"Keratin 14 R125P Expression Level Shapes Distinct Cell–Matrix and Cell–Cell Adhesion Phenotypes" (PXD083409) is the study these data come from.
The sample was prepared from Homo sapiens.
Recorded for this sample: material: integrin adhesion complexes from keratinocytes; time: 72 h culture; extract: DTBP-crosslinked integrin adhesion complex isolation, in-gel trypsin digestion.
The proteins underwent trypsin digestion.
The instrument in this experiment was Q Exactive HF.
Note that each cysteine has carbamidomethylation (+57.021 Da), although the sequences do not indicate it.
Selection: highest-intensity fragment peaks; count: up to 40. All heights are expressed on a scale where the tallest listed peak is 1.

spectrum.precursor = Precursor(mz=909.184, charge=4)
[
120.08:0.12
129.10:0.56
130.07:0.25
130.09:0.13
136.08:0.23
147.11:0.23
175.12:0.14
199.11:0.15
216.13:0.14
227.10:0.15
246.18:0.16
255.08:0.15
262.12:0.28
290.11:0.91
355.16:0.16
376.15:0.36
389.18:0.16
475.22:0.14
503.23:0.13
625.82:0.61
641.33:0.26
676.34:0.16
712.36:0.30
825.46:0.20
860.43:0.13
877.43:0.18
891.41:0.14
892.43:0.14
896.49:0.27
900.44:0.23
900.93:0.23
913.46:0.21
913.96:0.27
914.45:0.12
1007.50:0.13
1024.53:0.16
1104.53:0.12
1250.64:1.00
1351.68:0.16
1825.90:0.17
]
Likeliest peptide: SW(+15.99)VNQM(+15.99)ESQTGEASKLPYDVTPEQALAHEEVK
Posterior probability: 0.40
Not ruled out: another sequence or form 0.60
Observed mass: 3632.707 Da
Annotated peaks:
[
120.08:0.12 [unassigned]
129.10:0.56 [y1-H2O]
130.07:0.25 [unassigned]
130.09:0.13 [y1-NH3]
136.08:0.23 [immonium Y]
147.11:0.23 [y1]
175.12:0.14 [unassigned]
199.11:0.15 [int. TP]
216.13:0.14 [int. SK]
227.10:0.15 [int. PE]
246.18:0.16 [y2]
255.08:0.15 [unassigned]
262.12:0.28 [a2]
290.11:0.91 [b2]
355.16:0.16 [int. PEQ]
376.15:0.36 [int. PYD]
389.18:0.16 [b3]
475.22:0.14 [int. PYDV]
503.23:0.13 [b4]
625.82:0.61 [y11(2+)]
641.33:0.26 [y5]
676.34:0.16 [y12(2+)]
712.36:0.30 [y6]
825.46:0.20 [y7]
860.43:0.13 [unassigned]
877.43:0.18 [unassigned]
891.41:0.14 [unassigned]
892.43:0.14 [unassigned]
896.49:0.27 [y8]
900.44:0.23 [unassigned]
900.93:0.23 [unassigned]
913.46:0.21 [y16(2+)]
913.96:0.27 [y16(2+) iso1]
914.45:0.12 [unassigned]
1007.50:0.13 [y9-NH3]
1024.53:0.16 [y9]
1104.53:0.12 [unassigned]
1250.64:1.00 [y11]
1351.68:0.16 [y12]
1825.90:0.17 [y16]
]